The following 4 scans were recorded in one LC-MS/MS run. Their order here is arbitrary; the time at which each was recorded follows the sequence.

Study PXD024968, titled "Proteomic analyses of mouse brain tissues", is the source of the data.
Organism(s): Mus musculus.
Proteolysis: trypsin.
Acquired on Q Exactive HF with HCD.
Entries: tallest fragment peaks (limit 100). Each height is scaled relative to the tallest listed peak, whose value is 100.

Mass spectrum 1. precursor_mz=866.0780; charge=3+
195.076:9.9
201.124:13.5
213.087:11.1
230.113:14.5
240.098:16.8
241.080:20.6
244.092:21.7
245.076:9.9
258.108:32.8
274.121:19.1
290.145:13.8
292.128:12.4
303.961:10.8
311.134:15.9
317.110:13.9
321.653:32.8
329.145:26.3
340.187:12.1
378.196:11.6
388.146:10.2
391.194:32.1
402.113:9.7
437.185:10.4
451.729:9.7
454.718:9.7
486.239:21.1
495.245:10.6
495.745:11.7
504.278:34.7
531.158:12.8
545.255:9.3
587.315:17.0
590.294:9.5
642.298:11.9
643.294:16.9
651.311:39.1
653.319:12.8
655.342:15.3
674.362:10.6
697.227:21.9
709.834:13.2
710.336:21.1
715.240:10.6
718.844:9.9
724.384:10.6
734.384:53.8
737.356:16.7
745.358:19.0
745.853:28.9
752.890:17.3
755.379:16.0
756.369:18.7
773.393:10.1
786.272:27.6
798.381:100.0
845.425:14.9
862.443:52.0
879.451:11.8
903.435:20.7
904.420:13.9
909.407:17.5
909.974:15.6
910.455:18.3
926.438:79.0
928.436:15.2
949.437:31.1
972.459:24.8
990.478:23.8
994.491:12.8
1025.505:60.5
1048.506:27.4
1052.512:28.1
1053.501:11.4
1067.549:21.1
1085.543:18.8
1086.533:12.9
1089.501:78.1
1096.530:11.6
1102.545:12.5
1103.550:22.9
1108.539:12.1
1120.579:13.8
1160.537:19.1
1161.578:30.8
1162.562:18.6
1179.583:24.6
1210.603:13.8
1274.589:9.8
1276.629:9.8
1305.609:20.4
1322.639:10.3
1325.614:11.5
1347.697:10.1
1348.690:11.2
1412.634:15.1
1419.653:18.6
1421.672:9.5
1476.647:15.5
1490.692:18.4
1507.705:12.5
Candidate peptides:
1. QEAPPHIFSISDNAYQFM[Oxidation]LTDR 0.99
Ion assignments: 201.12 -> int(SI); 230.11 -> a2; 240.10 -> b2-H2O; 241.08 -> b2-NH3; 258.11 -> b2; 290.15 -> y2; 292.13 -> int(YQ); 311.13 -> b3-H2O; 317.11 -> int(SDN); 321.65 -> b6-H2O++; 329.15 -> b3; 378.20 -> b7-H2O++; 388.15 -> int(SDNA); 391.19 -> y3; 451.73 -> b8-H2O++; 454.72 -> y7-H2O++; 495.25 -> b9-H2O++; 495.75 -> b9-H2O++ isotope; 504.28 -> y4; 545.26 -> y8++; 587.32 -> y5-CH4SO; 642.30 -> b6-H2O; 651.31 -> y5; 709.83 -> b13-H2O++; 710.34 -> b13-NH3++; 718.84 -> b13++; 734.38 -> y6-CH4SO; 745.36 -> b14-H2O++; 745.85 -> b14-NH3++; 755.38 -> b7-H2O; 756.37 -> b7-NH3; 773.39 -> b7; 798.38 -> y6; 862.44 -> y7-CH4SO; 903.44 -> b8-NH3; 909.41 -> y7-NH3; 926.44 -> y7; 1025.51 -> y8-CH4SO; 1089.50 -> y8; 1103.55 -> b10-NH3; 1120.58 -> b10; 1160.54 -> y9; 1274.59 -> y10; 1305.61 -> b12-NH3; 1322.64 -> b12; 1325.61 -> y11-CH4SO; 1412.63 -> y12-CH4SO; 1419.65 -> b13-NH3; 1476.65 -> y12; 1490.69 -> b14-NH3; 1507.71 -> b14
Retention time: 71.5 min

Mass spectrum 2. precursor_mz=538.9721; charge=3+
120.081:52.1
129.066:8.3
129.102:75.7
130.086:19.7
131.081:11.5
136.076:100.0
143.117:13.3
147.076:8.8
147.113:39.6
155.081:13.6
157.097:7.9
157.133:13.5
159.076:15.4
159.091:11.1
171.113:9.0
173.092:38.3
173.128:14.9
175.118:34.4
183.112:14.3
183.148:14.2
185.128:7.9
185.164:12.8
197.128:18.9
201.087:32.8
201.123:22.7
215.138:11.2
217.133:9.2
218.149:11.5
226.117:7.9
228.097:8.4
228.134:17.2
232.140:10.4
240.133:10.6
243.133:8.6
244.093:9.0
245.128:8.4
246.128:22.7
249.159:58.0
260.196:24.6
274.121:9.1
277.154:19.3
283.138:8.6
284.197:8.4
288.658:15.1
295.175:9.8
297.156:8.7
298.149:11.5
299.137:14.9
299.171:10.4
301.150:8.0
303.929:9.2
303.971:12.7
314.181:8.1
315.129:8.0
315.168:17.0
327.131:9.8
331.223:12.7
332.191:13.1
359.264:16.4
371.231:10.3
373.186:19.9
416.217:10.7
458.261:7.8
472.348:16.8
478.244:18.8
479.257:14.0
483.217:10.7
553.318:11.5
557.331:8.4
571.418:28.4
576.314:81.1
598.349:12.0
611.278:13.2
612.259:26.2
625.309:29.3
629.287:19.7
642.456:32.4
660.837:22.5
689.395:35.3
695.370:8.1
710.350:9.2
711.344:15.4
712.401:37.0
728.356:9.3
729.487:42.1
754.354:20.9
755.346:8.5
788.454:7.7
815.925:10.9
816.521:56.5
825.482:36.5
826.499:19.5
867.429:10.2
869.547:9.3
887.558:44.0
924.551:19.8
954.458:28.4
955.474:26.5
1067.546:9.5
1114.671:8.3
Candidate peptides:
1. AENSVGAVASSAVLVIK 0.99
Ion assignments: 129.10 -> y1-H2O; 130.09 -> y1-NH3; 147.11 -> y1; 173.09 -> a2; 201.09 -> b2; 228.13 -> int(VGA); 260.20 -> y2; 283.14 -> int(NSV-H2O); 284.20 -> int(AVL); 299.17 -> int(GAVA); 301.15 -> int(NSV); 315.13 -> b3; 315.17 -> int(SVGA); 359.26 -> y3; 371.23 -> int(SAVL); 472.35 -> y4; 483.22 -> b5-H2O; 571.42 -> y5; 611.28 -> b7-H2O; 612.26 -> b7-NH3; 629.29 -> b7; 642.46 -> y6; 710.35 -> b8-H2O; 728.36 -> b8; 729.49 -> y7; 816.52 -> y8; 869.55 -> y9-H2O; 887.56 -> y9; 1114.67 -> y12
Retention time: 64.3 min

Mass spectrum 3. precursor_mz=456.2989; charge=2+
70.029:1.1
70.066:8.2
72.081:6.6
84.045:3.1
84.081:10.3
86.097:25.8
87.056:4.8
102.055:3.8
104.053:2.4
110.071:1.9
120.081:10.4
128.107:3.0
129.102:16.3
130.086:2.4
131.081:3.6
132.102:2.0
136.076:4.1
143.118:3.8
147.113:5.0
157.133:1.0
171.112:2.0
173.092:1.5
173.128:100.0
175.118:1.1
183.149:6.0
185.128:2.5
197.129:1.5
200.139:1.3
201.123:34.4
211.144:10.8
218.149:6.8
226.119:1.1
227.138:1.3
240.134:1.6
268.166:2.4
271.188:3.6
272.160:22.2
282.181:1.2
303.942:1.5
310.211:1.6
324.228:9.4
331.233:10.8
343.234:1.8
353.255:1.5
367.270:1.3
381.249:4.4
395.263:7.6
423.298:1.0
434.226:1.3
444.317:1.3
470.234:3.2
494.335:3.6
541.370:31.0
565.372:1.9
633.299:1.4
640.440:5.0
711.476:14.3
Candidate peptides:
1. SLAVPIIAK 0.99
Ion assignments: 70.07 -> imm P; 72.08 -> imm V; 84.08 -> imm K-NH3; 86.10 -> imm L/I; 129.10 -> y1-H2O; 130.09 -> y1-NH3; 143.12 -> int(AV-CO); 147.11 -> y1; 157.13 -> int(LA-CO); 171.11 -> int(AV); 173.13 -> a2; 183.15 -> int(PI-CO); 185.13 -> int(LA); 197.13 -> int(VP); 200.14 -> y2-H2O; 201.12 -> b2; 211.14 -> int(PI); 218.15 -> y2; 268.17 -> int(AVP); 271.19 -> y5++; 272.16 -> b3; 310.21 -> int(VPI); 324.23 -> int(PII); 331.23 -> y3; 381.25 -> int(LAVP); 395.26 -> int(PIIA); 423.30 -> int(VPII); 444.32 -> y4; 541.37 -> y5; 640.44 -> y6; 711.48 -> y7
Retention time: 52.0 min

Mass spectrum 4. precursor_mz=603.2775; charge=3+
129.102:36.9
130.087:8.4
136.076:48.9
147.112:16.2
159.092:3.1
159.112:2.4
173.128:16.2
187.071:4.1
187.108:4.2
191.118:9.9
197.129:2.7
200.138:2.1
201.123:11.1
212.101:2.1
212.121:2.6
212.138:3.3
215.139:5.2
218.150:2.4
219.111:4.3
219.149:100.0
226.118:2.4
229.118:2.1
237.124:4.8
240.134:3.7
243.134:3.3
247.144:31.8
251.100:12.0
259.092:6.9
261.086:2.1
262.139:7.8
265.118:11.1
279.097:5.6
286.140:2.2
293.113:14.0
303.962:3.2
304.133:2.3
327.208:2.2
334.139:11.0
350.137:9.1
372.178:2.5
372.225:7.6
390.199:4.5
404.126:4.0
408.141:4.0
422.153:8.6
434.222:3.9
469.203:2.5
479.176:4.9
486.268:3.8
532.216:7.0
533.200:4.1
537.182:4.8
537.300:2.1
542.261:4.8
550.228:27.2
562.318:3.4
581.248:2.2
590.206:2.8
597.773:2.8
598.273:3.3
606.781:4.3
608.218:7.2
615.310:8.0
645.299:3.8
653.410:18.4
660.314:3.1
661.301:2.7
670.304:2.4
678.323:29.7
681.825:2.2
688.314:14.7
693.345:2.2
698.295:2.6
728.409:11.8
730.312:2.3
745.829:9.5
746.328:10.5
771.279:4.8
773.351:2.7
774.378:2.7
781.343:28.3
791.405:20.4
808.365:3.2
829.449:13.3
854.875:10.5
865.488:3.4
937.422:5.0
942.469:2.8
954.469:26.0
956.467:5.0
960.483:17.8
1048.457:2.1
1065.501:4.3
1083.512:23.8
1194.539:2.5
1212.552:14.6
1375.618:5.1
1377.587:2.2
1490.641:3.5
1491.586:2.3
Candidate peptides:
1. VFADYEEYIKC[Carbamidomethyl]QDK 0.99
Ion assignments: 129.10 -> y1-H2O; 130.09 -> y1-NH3; 136.08 -> imm Y; 147.11 -> y1; 187.07 -> int(AD); 191.12 -> int(FA-CO); 219.11 -> int(FA); 219.15 -> a2; 247.14 -> b2; 251.10 -> int(DY-CO); 259.09 -> int(EE); 262.14 -> y2; 265.12 -> int(YE-CO); 279.10 -> int(DY); 293.11 -> int(YE); 334.14 -> int(FAD); 390.20 -> y3; 408.14 -> int(DYE); 422.15 -> int(YEE); 479.18 -> int(ADYE); 532.22 -> y4-H2O; 533.20 -> y4-NH3; 537.18 -> int(DYEE); 542.26 -> y8++; 550.23 -> y4; 597.77 -> y9-H2O++; 598.27 -> y9-NH3++; 606.78 -> y9++; 660.31 -> y5-H2O; 661.30 -> y5-NH3; 678.32 -> y5; 688.31 -> y10++; 745.83 -> y11++; 746.33 -> y11++ isotope; 774.38 -> y6-NH3; 781.34 -> y12++; 791.41 -> y6; 854.88 -> y13++; 954.47 -> y7; 1065.50 -> y8-H2O; 1083.51 -> y8; 1194.54 -> y9-H2O; 1212.55 -> y9; 1375.62 -> y10; 1490.64 -> y11
Apparently also in the isolation window: FVMTIENPAGK/2 at m/z 603.81, with 372.23 -> y4; 486.27 -> y5; 615.31 -> y6; 960.48 -> y9
Retention time: 51.4 min